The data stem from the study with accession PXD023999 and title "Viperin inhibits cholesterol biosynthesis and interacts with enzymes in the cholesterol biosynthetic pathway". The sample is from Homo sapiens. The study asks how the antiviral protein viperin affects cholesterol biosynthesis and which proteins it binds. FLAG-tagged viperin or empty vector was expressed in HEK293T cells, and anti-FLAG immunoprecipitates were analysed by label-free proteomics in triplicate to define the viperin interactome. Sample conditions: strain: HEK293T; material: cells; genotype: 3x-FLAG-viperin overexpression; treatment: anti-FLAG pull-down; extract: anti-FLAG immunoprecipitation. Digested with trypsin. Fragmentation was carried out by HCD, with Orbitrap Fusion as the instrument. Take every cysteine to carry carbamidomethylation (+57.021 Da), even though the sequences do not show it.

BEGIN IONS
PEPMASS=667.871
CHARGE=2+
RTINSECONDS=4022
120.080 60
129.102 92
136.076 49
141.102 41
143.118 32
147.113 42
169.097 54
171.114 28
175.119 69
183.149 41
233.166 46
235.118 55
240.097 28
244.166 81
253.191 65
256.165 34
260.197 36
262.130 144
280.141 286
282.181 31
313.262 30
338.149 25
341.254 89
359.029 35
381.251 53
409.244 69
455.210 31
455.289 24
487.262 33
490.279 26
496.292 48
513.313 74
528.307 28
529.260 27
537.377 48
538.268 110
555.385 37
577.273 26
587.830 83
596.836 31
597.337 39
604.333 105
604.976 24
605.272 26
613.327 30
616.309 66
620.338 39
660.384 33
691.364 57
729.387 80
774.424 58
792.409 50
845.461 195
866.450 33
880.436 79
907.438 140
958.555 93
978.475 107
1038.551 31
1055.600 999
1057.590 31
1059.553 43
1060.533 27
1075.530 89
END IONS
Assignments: 120.080 [Imm-F] | 175.119 [y1] | 235.118 [int HP] | 262.130 [b3-H2O] | 280.141 [b3] | 282.181 [int PIA] | 490.279 [b5] | 496.292 [y4-NH3] | 513.313 [y4] | 528.307 [y9++] | 596.836 [y10++] | 597.337 [y10++ 13C] | 660.384 [y5] | 774.424 [y6] | 845.461 [y7] | 958.555 [y8] | 1055.600 [y9]
Sequence: AAHPIANFPLQR - almost certain
Chemical formula: C61H95N19O15
Calculated mass: 1333.7255 Da
Bond coverage: 8 of 11
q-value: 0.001
Protein: Nucleolar protein 9 (NOP9, Q86U38)
Residues: 360-371
Taxon: Homo sapiens
Observed mass: 1333.727 Da